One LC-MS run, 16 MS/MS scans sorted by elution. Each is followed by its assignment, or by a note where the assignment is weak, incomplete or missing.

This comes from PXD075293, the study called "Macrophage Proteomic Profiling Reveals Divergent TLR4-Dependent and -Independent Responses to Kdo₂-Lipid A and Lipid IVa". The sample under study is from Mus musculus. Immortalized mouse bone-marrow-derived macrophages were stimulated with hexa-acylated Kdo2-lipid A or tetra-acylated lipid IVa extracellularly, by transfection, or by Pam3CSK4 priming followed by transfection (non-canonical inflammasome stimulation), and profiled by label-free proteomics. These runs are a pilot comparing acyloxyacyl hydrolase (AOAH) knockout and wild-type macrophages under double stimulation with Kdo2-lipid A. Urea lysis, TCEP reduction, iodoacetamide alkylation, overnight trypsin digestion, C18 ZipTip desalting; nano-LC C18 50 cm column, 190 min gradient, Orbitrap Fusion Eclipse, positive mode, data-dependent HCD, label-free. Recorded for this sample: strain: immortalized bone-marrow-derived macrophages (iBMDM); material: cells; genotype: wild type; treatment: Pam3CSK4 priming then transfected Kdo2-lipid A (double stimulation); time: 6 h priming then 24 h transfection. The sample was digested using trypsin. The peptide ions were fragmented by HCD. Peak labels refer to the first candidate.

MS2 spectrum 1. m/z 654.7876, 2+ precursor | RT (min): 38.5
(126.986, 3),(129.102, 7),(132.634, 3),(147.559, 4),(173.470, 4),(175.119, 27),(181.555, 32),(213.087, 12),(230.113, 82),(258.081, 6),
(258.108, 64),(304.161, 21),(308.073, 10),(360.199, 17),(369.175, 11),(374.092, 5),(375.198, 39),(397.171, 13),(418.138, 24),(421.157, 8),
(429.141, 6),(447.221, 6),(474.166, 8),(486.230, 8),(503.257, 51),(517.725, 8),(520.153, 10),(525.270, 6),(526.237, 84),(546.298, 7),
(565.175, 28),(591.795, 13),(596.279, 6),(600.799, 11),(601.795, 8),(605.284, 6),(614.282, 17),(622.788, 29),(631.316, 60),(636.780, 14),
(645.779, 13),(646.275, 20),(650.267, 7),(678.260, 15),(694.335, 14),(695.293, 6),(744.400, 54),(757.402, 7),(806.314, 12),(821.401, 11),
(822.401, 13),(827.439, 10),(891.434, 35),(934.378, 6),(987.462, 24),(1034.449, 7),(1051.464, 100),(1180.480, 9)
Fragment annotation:
- y1, 175.12
- y2, 304.16
- y3, 375.20
- y4, 503.26
- y5, 631.32
- y6, 744.40
- y7, 891.43
- y8, 1051.46
- y8++, 526.24
- b2, 258.11
- b3, 418.14
- b4, 565.18
- b5, 678.26
- b6, 806.31
- b7, 934.38
- y4-NH3, 486.23
- y7-CH4SO, 827.44
- y8-CH4SO, 987.46
- y8-NH3++, 517.73
- a2, 230.11
- a5, 650.27
- p-CH4SO++, 622.79
- p-H2O++, 645.78
- p-NH3++, 646.28
- internal C(+57.02)M(+15.99), 308.07
- internal C(+57.02)M(+15.99)L, 421.16
Ranked matches:
  (+57.02)-AEC(+57.02)M(+15.99)LQQAER [65%]
  AE(+57.02)C(+57.02)M(+15.99)LQQAER [10%]
Too few site-determining ions to place the modification firmly.

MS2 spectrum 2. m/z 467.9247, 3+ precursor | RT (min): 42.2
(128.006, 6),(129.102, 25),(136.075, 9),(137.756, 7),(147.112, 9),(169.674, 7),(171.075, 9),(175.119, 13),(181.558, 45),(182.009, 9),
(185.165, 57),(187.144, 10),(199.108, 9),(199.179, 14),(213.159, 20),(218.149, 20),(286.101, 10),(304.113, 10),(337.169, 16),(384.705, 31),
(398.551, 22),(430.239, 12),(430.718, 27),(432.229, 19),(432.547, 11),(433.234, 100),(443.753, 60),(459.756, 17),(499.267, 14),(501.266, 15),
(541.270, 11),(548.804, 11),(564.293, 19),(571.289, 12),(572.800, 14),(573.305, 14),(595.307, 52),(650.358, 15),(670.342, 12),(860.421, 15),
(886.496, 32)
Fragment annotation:
- y1, 147.11
- y7, 886.50
- y7++, 443.75
- y8++, 501.27
- y10++, 595.31
- b2, 213.16
- y1-H2O, 129.10
- a2, 185.17
- internal TSD-H2O, 286.10
- internal TSD, 304.11
Ranked matches:
  LVTSDPEINTK(+57.02)K [25%]
  LVTSDPE(+57.02)INTKK [15%]
Too few site-determining ions to place the modification firmly.

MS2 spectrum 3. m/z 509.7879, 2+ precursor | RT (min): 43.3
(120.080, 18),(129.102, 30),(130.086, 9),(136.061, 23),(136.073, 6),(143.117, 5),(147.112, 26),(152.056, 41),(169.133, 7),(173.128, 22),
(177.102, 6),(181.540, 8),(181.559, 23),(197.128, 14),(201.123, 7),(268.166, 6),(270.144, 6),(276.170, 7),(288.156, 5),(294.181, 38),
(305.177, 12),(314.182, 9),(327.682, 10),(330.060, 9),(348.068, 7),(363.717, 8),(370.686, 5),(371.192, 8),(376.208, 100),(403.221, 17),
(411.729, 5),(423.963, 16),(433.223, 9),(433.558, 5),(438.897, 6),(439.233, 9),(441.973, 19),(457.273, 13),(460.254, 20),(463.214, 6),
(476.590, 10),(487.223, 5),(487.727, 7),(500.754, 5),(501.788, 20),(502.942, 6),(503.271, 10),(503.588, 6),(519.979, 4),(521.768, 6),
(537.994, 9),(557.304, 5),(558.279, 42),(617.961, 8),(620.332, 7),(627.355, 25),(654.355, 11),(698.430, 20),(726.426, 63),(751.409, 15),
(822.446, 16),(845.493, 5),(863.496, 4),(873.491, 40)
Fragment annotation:
- y4, 460.25
- y5, 557.30
- y6, 654.36
- y6++, 327.68
- y7, 751.41
- y7++, 376.21
- y8, 822.45
- y8++, 411.73
- b2, 197.13
- b3, 268.17
- a2, 169.13
Ranked matches:
  VPAPPPTSPR [99%]
Mods: none
Error: +0.5 ppm

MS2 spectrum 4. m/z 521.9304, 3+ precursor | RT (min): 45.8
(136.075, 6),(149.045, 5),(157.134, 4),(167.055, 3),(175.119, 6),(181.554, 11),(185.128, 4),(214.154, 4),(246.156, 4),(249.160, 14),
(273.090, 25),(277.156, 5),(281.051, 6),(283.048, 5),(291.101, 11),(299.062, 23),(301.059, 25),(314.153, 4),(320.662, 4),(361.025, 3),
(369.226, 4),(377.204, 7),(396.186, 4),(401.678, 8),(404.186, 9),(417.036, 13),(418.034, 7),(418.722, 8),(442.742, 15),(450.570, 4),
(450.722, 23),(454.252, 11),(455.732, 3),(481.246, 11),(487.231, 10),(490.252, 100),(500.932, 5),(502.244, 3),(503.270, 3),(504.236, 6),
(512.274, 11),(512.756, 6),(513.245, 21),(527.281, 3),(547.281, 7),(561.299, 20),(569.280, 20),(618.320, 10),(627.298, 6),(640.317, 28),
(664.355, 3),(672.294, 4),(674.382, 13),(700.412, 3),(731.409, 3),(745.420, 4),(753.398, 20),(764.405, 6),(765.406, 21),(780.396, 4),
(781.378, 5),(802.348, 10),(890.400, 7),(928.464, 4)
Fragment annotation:
- y5, 561.30
- y6, 674.38
- y7, 745.42
- b5, 672.29
- b7, 890.40
- b8++, 502.24
Ranked matches:
  (+57.02)-QKQDDFALASQQK [30%]
  QK(+57.02)QDDFALASQQK [5%]
Too few site-determining ions to place the modification firmly.

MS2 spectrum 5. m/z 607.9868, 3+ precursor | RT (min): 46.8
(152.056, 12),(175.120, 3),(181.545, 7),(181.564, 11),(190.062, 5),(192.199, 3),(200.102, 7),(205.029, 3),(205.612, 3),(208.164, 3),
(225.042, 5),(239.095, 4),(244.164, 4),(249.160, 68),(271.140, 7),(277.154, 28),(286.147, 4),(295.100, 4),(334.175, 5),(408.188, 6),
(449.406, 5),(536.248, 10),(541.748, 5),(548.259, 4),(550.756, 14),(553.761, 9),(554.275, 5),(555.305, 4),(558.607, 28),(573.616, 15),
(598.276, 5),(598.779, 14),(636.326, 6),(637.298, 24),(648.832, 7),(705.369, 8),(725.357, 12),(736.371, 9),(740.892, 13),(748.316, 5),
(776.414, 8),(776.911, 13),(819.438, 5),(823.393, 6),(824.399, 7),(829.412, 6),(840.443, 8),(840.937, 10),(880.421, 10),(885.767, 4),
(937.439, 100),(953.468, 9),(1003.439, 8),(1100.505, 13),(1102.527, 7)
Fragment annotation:
- y1, 175.12
- y7, 953.47
- y10++, 648.83
- y11++, 705.37
- y12++, 740.89
- y13++, 776.41
- y15++, 840.44
- b3, 200.10
- b4, 271.14
- y2-H2O, 286.15
- y13++ iso1, 776.91
- y15++ iso1, 840.94
Ranked matches:
  AAGAAAIITEPEHTK(+57.02)ER [15%]
  AAGAAAIITEPEH(+57.02)TKER [10%]
  AAGAAAIITEPE(+57.02)HTKER [5%]
  AAGAAAIITEPEHTKE(+57.02)R [5%]
Too few site-determining ions to place the modification firmly.

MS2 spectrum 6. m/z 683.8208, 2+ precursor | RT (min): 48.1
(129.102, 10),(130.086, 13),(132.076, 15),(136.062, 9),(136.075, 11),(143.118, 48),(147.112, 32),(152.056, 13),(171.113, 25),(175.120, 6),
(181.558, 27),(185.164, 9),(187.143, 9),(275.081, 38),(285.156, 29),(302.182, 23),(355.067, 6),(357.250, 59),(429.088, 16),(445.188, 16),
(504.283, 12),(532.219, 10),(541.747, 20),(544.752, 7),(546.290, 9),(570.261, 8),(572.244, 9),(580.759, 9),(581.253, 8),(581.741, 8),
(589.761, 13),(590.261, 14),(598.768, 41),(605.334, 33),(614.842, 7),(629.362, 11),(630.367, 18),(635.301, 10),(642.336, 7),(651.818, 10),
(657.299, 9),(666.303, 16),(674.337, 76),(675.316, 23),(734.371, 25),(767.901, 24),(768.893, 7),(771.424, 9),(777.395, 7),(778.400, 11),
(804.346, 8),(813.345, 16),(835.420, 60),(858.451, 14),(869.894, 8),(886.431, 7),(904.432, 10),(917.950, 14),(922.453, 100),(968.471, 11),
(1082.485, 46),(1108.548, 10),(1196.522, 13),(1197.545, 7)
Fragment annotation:
- y1, 147.11
- y3, 357.25
- y4, 504.28
- y5, 605.33
- y6, 734.37
- y7, 835.42
- y8, 922.45
- y9, 1082.49
- y9++, 541.75
- y10, 1196.52
- y10++, 598.77
- b2, 171.11
- b3, 285.16
- b4, 445.19
- b5, 532.22
- y1-H2O, 129.10
- y1-NH3, 130.09
- y7-CH4SO, 771.42
- y8-CH4SO, 858.45
- y10-H2O++, 589.76
- y10-NH3++, 590.26
- a2, 143.12
- p-CH4SO++, 651.82
- internal NC(+57.02), 275.08
Ranked matches:
  GLNC(+57.02)STETM(+15.99)PIK [99%]
Mods: carbamidomethylation on C4 and oxidation on M9
Error: +0.2 ppm

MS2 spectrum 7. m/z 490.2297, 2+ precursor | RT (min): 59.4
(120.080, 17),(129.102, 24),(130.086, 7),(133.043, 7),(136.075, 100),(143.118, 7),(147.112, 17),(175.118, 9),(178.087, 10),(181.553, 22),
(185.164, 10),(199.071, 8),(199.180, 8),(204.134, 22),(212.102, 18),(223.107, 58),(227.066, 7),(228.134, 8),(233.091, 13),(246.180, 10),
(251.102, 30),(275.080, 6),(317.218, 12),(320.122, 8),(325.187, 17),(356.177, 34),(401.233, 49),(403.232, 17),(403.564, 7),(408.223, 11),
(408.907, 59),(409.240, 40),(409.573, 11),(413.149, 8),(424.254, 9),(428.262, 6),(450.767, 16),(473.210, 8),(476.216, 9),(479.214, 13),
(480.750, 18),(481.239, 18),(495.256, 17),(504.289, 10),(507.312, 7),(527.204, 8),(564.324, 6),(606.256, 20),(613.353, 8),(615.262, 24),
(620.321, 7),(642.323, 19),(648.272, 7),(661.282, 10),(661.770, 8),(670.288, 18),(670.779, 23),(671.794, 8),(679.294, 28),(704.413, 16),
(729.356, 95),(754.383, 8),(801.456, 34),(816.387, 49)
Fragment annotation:
- y1, 147.11
- y4, 408.22
- y5, 495.26
- y6, 642.32
- y7, 729.36
- y8, 816.39
- b2, 251.10
- y1-H2O, 129.10
- y1-NH3, 130.09
- y7-H2O++, 356.18
- b2-H2O, 233.09
- b3-H2O, 320.12
- a2, 223.11
- imm. F, 120.08
- imm. Y, 136.08
Ranked matches:
  YSSFSGGFK [99%]
Mods: none
Error: +0.2 ppm

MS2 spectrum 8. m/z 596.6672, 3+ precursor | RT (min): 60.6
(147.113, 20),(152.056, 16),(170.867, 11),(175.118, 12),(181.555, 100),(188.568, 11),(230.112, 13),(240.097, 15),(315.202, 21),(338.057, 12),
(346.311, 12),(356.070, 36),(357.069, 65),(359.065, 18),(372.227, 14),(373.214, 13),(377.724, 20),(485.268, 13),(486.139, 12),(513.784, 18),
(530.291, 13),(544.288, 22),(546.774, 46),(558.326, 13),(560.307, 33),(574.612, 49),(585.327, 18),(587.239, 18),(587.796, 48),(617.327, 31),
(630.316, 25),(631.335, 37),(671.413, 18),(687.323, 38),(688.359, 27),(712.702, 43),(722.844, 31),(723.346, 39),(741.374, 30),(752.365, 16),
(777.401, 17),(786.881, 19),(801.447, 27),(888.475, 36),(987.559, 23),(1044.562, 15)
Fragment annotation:
- y1, 147.11
- y3, 315.20
- y6, 560.31
- y7, 631.34
- y9, 801.45
- y10, 888.48
- b5, 558.33
- b6, 671.41
- b9, 987.56
- b10, 1044.56
- b7-H2O++, 377.72
- b9-H2O++, 485.27
- b10-H2O++, 513.78
- b16-NH3++, 777.40
Ranked matches:
  K(+57.02)ATSLLTQSGLASSAPAK [50%]
  (+57.02)-KATSLLTQSGLASSAPAK [15%]
Too few site-determining ions to place the modification firmly.

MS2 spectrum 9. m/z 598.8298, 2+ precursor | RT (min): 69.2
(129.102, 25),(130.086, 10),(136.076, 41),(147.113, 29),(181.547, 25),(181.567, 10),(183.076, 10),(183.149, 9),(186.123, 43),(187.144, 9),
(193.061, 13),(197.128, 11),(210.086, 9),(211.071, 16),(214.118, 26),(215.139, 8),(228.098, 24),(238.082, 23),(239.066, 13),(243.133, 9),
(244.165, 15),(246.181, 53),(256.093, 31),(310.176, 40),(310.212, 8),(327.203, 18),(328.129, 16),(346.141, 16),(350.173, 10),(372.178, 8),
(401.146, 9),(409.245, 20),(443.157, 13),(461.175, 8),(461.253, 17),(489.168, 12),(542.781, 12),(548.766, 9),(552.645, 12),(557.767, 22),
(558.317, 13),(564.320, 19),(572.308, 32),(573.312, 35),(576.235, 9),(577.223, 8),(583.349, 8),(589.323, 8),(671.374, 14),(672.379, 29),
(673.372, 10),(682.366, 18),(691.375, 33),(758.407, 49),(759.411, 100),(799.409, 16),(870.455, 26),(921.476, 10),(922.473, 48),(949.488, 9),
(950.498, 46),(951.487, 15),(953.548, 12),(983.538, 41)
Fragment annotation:
- y1, 147.11
- y2, 244.17
- y5, 583.35
- y8, 870.46
- y9, 983.54
- b2, 214.12
- b3, 327.20
- y1-H2O, 129.10
- y1-NH3, 130.09
- b3-NH3, 310.18
- a2, 186.12
Ranked matches:
  NVLASEPEIPK [99%]
Mods: none
Error: +0.2 ppm

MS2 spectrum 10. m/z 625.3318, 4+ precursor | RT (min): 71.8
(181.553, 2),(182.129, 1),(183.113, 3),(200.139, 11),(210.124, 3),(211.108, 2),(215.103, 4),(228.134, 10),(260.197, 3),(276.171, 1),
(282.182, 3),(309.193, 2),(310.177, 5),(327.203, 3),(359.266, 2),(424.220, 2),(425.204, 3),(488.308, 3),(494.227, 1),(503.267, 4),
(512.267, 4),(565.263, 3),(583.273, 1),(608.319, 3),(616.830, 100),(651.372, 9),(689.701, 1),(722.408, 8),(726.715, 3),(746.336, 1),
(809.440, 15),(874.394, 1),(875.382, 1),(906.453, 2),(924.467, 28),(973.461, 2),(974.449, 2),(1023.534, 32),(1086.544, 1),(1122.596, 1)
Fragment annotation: nothing assigned
Ranked matches: no peptide assigned

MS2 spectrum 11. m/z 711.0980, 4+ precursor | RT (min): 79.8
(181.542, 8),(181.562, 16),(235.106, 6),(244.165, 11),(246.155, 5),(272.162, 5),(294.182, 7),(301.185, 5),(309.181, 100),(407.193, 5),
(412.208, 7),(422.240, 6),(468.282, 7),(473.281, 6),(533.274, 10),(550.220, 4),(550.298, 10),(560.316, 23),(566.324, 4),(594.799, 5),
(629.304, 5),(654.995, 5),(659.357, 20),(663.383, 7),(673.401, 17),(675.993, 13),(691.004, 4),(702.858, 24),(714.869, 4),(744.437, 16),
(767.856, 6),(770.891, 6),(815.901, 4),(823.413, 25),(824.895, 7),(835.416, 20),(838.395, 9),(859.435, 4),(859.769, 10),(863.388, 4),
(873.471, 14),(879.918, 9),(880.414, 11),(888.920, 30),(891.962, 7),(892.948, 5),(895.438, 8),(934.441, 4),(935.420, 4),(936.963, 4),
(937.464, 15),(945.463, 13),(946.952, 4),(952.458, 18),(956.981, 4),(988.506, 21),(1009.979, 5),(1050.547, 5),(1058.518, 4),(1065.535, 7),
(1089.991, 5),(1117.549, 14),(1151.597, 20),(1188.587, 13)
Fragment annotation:
- y2, 294.18
- y3, 422.24
- y4, 550.30
- y5, 663.38
- y6, 823.41
- y6++, 412.21
- y7, 952.46
- y8, 1065.54
- y8++, 533.27
- b15++, 767.86
- b17++, 888.92
- b18++, 945.46
- b19++, 1009.98
- b20++, 1089.99
- y7-H2O, 934.44
- b17-H2O++, 879.92
- b17-NH3++, 880.41
Ranked matches:
  ASVC(+57.02)PHEGVP(+15.99)RPSGSLELEC(+57.02)LQQFK [10%]
  ASVC(+57.02)PHEGVPRP(+15.99)SGSLELEC(+57.02)LQQFK [10%]
  ASVC(+57.02)P(+15.99)HEGVPRPSGSLELEC(+57.02)LQQFK [10%]
  ASVC(+57.02)PH(+15.99)EGVPRPSGSLELEC(+57.02)LQQFK [10%]
Too few site-determining ions to place the modification firmly.

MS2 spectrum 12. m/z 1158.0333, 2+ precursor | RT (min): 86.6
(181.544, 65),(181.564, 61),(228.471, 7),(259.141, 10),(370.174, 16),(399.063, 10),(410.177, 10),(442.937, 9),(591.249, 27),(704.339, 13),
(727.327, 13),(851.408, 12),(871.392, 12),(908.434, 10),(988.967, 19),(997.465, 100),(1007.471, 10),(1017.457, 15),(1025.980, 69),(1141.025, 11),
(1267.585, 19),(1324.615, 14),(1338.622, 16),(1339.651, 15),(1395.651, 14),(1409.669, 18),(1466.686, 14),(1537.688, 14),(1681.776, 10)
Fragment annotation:
- y5, 591.25
- y6, 704.34
- y7, 851.41
- y11, 1324.62
- y12, 1395.65
- y13, 1466.69
- y16, 1681.78
- y20++, 1025.98
- y20-NH3++, 1017.46
- internal PSGQ, 370.17
- internal SNHA, 410.18
Ranked matches:
  YTPSGQSGAAASE(+57.02)SLFISNHAY [35%]

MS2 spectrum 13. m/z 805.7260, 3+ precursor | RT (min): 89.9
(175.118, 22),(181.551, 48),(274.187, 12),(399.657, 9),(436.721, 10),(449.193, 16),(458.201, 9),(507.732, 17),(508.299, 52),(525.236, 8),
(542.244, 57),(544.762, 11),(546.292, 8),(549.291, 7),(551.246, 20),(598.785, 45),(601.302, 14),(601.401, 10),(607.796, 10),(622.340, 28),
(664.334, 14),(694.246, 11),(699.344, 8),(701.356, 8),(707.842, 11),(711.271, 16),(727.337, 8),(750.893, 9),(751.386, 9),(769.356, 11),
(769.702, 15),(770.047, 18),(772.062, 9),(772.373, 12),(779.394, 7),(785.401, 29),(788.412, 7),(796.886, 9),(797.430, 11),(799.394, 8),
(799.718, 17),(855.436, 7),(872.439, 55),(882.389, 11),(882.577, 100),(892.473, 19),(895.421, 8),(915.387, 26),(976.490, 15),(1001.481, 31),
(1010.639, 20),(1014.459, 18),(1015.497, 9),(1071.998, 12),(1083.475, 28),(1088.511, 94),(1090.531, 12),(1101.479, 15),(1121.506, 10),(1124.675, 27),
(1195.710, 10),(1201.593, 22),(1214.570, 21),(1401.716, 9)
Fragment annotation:
- y1, 175.12
- y2, 274.19
- y4, 508.30
- y5, 622.34
- y6, 785.40
- y7, 872.44
- y7++, 436.72
- y8, 1001.48
- y9, 1088.51
- y9++, 544.76
- y10, 1201.59
- y10++, 601.30
- y12, 1401.72
- y12++, 701.36
- y13++, 750.89
- y16++, 892.47
- b8, 915.39
- b9, 1014.46
- b10, 1101.48
- b11, 1214.57
- b6-H2O, 711.27
- b10-H2O, 1083.48
- p-H2O+++, 799.72
Ranked matches:
  TP(+15.99)EQC(+57.02)PSVVSLLSESYNPHVR [65%]

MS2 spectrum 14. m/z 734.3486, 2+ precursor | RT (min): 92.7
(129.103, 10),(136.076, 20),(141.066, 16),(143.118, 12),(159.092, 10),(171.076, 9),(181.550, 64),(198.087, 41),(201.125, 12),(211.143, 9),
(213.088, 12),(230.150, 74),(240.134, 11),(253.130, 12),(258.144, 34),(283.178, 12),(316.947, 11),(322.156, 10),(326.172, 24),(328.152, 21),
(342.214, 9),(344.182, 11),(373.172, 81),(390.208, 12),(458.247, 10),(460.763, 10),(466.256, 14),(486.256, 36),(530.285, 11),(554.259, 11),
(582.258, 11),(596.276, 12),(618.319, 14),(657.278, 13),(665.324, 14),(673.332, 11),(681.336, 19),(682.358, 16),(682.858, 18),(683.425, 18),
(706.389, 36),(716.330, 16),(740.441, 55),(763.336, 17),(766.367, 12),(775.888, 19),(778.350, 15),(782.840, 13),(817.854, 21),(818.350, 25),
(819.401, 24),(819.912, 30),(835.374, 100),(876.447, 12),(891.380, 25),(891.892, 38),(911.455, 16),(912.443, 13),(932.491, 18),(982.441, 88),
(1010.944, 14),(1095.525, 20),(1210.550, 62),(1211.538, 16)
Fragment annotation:
- y3, 390.21
- y5, 618.32
- y6, 778.35
- y7, 835.37
- y8, 982.44
- y9, 1095.53
- y10, 1210.55
- b2, 258.14
- b3, 373.17
- b4, 486.26
- y7-NH3, 818.35
- b2-H2O, 240.13
- a2, 230.15
Ranked matches:
  (+57.02)-SLDLFGC(+57.02)EVTNR [70%]

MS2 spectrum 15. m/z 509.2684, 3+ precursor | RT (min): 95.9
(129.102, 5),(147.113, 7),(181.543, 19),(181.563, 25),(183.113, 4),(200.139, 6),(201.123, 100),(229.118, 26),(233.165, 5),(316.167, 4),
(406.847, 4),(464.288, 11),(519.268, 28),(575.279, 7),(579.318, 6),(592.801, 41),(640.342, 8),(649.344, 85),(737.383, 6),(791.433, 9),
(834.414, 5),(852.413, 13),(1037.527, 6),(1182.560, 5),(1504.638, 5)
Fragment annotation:
- y1, 147.11
- y4, 464.29
- y5, 579.32
- y7, 737.38
- y8, 852.41
- y9, 1037.53
- y9++, 519.27
- y10++, 592.80
- y11++, 649.34
- b2, 229.12
- y1-H2O, 129.10
- y11-H2O++, 640.34
- a2, 201.12
Ranked matches:
  DLLFK(+57.02)DSADGFLK [75%]

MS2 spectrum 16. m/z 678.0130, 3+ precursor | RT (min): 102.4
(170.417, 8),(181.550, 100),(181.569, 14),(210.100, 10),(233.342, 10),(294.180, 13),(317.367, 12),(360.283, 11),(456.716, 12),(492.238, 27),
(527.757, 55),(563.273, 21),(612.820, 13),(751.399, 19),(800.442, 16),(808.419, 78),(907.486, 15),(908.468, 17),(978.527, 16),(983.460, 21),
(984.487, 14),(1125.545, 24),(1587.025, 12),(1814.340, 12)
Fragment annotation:
- y2, 294.18
- y7, 751.40
- y8, 808.42
- y9, 907.49
- y10, 978.53
- b10, 983.46
- b12, 1125.55
- y5-H2O, 563.27
Ranked matches:
  APITSDPTEAAAVGAVEASFK [90%]
Mods: none
Error: +0.6 ppm